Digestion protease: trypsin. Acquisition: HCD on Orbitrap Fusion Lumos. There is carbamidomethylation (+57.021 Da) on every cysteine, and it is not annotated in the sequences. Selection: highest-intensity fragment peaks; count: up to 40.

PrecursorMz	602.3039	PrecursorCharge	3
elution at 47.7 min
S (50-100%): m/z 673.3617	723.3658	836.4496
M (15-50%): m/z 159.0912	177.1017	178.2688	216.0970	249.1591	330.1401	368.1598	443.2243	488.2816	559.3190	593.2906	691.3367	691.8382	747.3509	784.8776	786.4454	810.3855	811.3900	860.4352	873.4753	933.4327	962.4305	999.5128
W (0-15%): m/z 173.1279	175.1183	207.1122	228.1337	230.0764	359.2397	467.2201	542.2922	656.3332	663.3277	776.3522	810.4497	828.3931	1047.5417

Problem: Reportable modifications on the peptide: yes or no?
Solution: None to report.

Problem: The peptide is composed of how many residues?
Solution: Peptide length = 17 residues.

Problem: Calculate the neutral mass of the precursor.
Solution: 1803.890 Da, which is the difference m/z − 1.00728 multiplied by 3.

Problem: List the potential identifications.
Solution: SQNIVTDSSSLNAEAIR (high)

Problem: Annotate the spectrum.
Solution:
ion	m/z
y6	673.3617
y5	559.3190
b4	443.2243
b2	216.0970
y4	488.2816
y7	786.4454
y8	873.4753
b3	330.1401
b5	542.2922
y1	175.1183
y6-NH3	656.3332
y3	359.2397
y10	1047.5417

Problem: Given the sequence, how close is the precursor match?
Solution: The calculated value is m/z 602.3060, and the resulting error is -3.5 ppm.

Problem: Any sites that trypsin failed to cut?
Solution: There are none.

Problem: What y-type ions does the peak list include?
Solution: y1, y3, y4, y5, y6, y7, y8 and y10.